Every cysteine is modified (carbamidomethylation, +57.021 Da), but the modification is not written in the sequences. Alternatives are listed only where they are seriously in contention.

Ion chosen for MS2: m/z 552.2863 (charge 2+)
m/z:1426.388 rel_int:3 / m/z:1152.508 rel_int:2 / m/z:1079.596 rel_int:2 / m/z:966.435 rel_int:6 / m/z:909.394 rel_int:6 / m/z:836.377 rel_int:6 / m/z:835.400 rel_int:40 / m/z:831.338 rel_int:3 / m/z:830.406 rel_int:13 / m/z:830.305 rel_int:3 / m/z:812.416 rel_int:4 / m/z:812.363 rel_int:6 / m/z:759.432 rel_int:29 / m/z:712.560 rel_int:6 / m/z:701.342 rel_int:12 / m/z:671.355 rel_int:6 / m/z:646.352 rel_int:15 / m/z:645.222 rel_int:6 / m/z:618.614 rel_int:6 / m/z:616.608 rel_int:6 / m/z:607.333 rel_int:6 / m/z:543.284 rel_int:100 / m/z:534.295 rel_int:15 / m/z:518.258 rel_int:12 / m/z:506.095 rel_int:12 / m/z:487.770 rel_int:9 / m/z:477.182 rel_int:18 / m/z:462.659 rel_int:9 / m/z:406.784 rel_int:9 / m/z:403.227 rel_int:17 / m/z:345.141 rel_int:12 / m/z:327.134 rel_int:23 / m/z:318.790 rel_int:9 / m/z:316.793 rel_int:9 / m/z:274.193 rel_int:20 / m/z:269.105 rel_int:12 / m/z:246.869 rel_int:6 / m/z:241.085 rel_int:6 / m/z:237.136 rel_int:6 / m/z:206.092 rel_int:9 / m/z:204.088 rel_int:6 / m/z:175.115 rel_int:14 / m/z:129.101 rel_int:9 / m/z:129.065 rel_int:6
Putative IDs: {"ESQIKDEVR": "99%"}
Mods: none; Formula: C45H78N14O18; Share of listed intensity explained: 53%; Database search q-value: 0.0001; Measured neutral mass: 1102.558 Da; Residues the ladder does not order: S2-Q3
Ion assignments:
543.28 → parent-H2O++
759.43 → y6
327.13 → b3-H2O
274.19 → y2
403.23 → y3
646.35 → y5
175.12 → y1
830.41 → b7
345.14 → b3
518.26 → y4
701.34 → b6
487.77 → y8++
812.36 → b7-H2O

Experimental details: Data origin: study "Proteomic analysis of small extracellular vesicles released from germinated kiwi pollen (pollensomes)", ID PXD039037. Taxonomy: Actinidia chinensis. Sample details: material: extracellular vesicles from pollen; treatment: germinated pollen; medium: germination medium (10% sucrose, boric acid, calcium nitrate). Proteins were proteolysed with trypsin. Acquisition was done on TripleTOF 6600.